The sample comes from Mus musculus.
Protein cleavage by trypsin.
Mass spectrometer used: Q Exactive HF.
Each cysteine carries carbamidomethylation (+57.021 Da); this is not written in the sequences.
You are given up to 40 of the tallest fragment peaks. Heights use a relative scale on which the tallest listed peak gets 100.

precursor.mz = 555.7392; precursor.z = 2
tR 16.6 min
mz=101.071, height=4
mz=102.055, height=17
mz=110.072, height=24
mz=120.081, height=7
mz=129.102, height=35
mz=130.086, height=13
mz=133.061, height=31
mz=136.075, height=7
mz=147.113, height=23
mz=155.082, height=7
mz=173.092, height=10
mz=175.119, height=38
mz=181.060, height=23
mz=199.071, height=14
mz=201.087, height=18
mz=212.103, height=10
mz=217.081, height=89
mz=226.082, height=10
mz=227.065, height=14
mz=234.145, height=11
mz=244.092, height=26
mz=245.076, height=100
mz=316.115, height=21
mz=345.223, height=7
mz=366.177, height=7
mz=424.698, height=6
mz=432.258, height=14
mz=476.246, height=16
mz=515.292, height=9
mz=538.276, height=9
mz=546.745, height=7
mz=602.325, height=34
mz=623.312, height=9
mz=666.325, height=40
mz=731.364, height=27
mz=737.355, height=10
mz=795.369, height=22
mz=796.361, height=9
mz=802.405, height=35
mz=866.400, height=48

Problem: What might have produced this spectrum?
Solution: DEAESM(+15.99)SGLR (99%)

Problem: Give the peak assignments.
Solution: [(102.06, "imm E"), (173.09, "int EA-CO"), (175.12, "y1+"), (201.09, "int EA"), (217.08, "a2+"), (227.07, "b2-H2O+"), (245.08, "b2+"), (316.12, "b3+"), (345.22, "y3+"), (424.70, "y8-H2O++"), (432.26, "y4+"), (515.29, "y5-CH4SO+"), (546.75, "precursor-H2O++"), (602.33, "y6-CH4SO+"), (666.33, "y6+"), (731.36, "y7-CH4SO+"), (795.37, "y7+"), (802.41, "y8-CH4SO+"), (866.40, "y8+")]

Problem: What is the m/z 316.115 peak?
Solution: m/z 316.115 is assigned as b3+, that is, the first 3 residues (DEA), charge 1+.

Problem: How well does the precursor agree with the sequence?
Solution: Error in ppm: -1.8 (calculated m/z 555.7402).